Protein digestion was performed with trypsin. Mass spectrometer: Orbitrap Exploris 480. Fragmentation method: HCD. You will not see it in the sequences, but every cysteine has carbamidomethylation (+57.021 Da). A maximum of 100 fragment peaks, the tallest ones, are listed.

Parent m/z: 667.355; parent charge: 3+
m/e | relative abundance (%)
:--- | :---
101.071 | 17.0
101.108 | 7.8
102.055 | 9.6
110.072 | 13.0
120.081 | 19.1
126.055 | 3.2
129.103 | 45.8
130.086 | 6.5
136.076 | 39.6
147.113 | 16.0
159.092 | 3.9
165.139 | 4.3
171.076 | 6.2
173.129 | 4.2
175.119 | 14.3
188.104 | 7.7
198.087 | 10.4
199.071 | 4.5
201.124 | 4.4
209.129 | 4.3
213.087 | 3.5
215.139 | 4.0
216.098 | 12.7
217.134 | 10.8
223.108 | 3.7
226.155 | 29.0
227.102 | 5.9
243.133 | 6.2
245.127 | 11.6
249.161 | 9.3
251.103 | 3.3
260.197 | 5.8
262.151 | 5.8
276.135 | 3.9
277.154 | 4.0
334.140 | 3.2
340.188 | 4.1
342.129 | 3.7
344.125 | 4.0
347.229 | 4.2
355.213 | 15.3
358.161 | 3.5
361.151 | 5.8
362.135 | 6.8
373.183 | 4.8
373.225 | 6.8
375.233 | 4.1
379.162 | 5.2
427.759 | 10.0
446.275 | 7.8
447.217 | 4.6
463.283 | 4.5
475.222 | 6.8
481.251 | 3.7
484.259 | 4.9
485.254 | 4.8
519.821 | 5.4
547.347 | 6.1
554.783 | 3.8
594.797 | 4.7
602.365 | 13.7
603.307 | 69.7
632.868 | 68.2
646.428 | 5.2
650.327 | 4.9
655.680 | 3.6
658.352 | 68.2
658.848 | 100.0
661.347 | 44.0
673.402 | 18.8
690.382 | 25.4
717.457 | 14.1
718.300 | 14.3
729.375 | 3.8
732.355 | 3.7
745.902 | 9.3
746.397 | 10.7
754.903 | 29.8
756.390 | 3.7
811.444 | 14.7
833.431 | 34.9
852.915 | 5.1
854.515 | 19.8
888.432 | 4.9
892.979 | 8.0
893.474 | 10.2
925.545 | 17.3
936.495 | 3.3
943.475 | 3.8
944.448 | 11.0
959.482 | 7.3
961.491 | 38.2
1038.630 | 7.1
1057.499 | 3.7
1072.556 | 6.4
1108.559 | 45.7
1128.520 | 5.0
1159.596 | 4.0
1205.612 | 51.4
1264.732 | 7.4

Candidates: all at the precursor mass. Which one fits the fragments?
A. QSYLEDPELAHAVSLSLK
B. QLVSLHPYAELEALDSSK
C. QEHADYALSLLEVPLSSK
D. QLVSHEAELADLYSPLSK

QSYLEDPELAHAVSLSLK, candidate A.

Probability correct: 0.99
Annotated peaks: 101.07 is a1 | 101.11 is K immonium | 102.06 is E immonium | 110.07 is H immonium | 129.10 is y1-H2O | 130.09 is y1-NH3 | 136.08 is Y immonium | 147.11 is y1 | 188.10 is a2 | 198.09 is b2-H2O | 199.07 is b2-NH3 | 216.10 is b2 | 260.20 is y2 | 340.19 is PEL internal | 342.13 is EDP internal | 347.23 is y3 | 358.16 is LED internal | 361.15 is b3-H2O | 362.14 is b3-NH3 | 379.16 is b3 | 427.76 is y8++ | 463.28 is y9++ | 475.22 is b4-NH3 | 519.82 is y10++ | 547.35 is y5 | 632.87 is y12++ | 661.35 is p-H2O+++ | 690.38 is y13++ | 717.46 is y7 | 718.30 is b6-H2O | 745.90 is y14-H2O++ | 746.40 is y14-NH3++ | 754.90 is y14++ | 811.44 is y15++ | 854.52 is y8 | 892.98 is y16++ | 893.47 is y16++ isotope | 925.55 is y9 | 936.50 is y17++ | 1038.63 is y10 | 1128.52 is b10-H2O | 1264.73 is y12